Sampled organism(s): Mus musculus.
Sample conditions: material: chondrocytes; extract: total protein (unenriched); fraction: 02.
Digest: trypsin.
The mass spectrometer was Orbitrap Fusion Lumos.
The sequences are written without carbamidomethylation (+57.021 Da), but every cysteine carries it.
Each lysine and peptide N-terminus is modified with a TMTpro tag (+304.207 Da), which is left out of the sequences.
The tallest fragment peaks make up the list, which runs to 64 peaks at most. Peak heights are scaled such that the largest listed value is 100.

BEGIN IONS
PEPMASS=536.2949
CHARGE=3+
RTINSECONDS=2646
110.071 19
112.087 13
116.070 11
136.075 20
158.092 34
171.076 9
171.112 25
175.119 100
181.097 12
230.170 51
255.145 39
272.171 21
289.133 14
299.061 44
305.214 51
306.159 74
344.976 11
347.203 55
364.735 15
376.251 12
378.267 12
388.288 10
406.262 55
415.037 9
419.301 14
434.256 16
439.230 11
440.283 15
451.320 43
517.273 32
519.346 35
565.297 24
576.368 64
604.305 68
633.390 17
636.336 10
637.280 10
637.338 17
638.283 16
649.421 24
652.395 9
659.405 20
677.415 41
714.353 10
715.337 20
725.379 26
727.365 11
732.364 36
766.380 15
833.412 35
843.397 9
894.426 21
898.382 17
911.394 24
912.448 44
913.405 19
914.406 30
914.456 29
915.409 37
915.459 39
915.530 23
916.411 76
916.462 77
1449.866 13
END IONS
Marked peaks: 175.12 -> y1; 272.17 -> y2; 517.27 -> y5; 604.31 -> y6; 732.36 -> y7; 833.41 -> y8; 406.26 -> b1; 519.35 -> b2; 576.37 -> b3; 677.42 -> b4; 158.09 -> y1-NH3; 255.15 -> y2-NH3; 714.35 -> y7-H2O; 715.34 -> y7-NH3; 912.45 -> y9-H2O; 659.41 -> b4-H2O; 378.27 -> a1; 649.42 -> a4; 112.09 -> immonium R-NH3; 305.21 -> cleaved tag
Rank 1: TLGTPTQSGSTPR - very high
Backbone bonds with an ion: 10 of 12; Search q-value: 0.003; Organism: Mus musculus; Order taken from the database: G9-T11